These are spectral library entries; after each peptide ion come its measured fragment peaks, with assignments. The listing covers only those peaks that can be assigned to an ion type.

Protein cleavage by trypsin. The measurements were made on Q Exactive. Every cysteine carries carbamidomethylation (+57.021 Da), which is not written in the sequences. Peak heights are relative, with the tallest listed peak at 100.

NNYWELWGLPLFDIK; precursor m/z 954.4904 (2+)
159.092 [23] = imm W
183.149 [26] = internal-LP-CO
211.144 [25] = internal-LP
212.067 [23] = b2-NH3
229.093 [75] = b2
260.198 [15] = y2
268.166 [5] = internal-GLP
278.115 [4] = internal-NY
350.149 [14] = internal-YW
358.211 [5] = internal-PLF
364.164 [4] = a3
375.128 [9] = b3-NH3
375.224 [18] = y3
392.156 [77] = b3
473.240 [59] = internal-PLFD
479.192 [8] = internal-YWE
522.295 [25] = y4
586.325 [13] = internal-PLFDI
690.250 [6] = b5-NH3
707.279 [16] = b5
732.430 [100] = y6
845.516 [7] = y7
902.534 [56] = y8
1088.615 [27] = y9
1089.624 [29] = y9 isotope
1201.695 [19] = y10
1516.815 [7] = y12
1517.823 [8] = y12 isotope
Estimated probability: 99%

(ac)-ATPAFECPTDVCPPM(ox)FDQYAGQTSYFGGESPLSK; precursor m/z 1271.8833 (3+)
169.097 [39] = internal-PA
183.149 [8] = internal-PL-CO
211.145 [6] = internal-PL
215.104 [6] = b2
216.135 [10] = y2-H2O
234.145 [37] = y2
270.145 [6] = internal-TPA
277.117 [11] = internal-FE
294.144 [54] = b3-H2O
298.176 [9] = internal-SPL
312.155 [33] = b3
314.134 [22] = internal-PTD
316.166 [26] = internal-PAF
342.149 [7] = internal-PPM(ox)
365.182 [22] = b4-H2O
383.194 [74] = b4
385.209 [12] = internal-SPLS
413.205 [8] = internal-PTDV
417.214 [22] = internal-TPAF
444.282 [100] = y4
445.209 [85] = internal-PAFE
474.164 [31] = internal-CPTD
512.250 [9] = b5-H2O
530.264 [25] = b5
531.316 [78] = y5
573.234 [57] = internal-PTDVC
605.237 [43] = internal-PAFEC
641.291 [8] = b6-H2O
659.300 [10] = b6
717.381 [9] = y7
774.402 [68] = y8
921.480 [53] = y9
1017.435 [12] = b9
1084.537 [30] = y10
1171.570 [52] = y11
1212.060 [54] = y22++
1212.558 [93] = y22++ isotope
1457.684 [61] = y14
1528.737 [33] = y15
1529.731 [33] = y15 isotope
Estimated probability: 99%

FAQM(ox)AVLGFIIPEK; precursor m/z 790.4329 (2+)
120.081 [20] = imm F
129.102 [4] = y1-H2O
147.113 [7] = y1
191.117 [3] = a2
199.108 [5] = internal-PE-CO
219.114 [6] = b2
227.103 [6] = internal-PE
276.156 [5] = y2
318.181 [4] = internal-LGF
347.173 [7] = b3
373.208 [100] = y3
486.291 [11] = y4
565.245 [4] = b5
664.313 [14] = b6
803.470 [16] = y7
916.546 [18] = y8
1015.624 [6] = y9
1086.657 [11] = y10
1233.698 [5] = y11
Estimated probability: 99%

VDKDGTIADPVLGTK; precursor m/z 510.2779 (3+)
129.102 [42] = y1-H2O
130.086 [15] = y1-NH3
147.112 [28] = y1
187.107 [8] = a2
201.122 [7] = y4-NH3++
248.159 [5] = y2
305.180 [29] = y3
307.696 [50] = y6++
312.153 [7] = internal-DPV
418.265 [52] = y4
458.224 [7] = b4
517.332 [17] = y5
596.371 [5] = y6-H2O
598.279 [14] = b6-H2O
614.385 [100] = y6
616.291 [28] = b6
711.361 [5] = b7-H2O
729.412 [36] = y7
800.451 [34] = y8
Estimated probability: 99%

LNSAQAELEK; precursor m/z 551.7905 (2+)
200.138 [13] = a2
211.108 [54] = b2-NH3
228.135 [65] = b2
297.156 [17] = b3-H2O
389.242 [20] = y3
518.283 [19] = y4
589.321 [60] = y5
700.351 [28] = y6-NH3
717.381 [50] = y6
875.449 [100] = y8
Estimated probability: 99%

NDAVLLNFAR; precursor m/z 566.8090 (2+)
86.097 [100] = imm L/I
120.081 [14] = imm F
175.119 [12] = y1
202.081 [12] = a2
230.077 [55] = b2
301.114 [31] = b3
400.175 [11] = b4
620.353 [14] = y5
733.432 [56] = y6
Estimated probability: 99%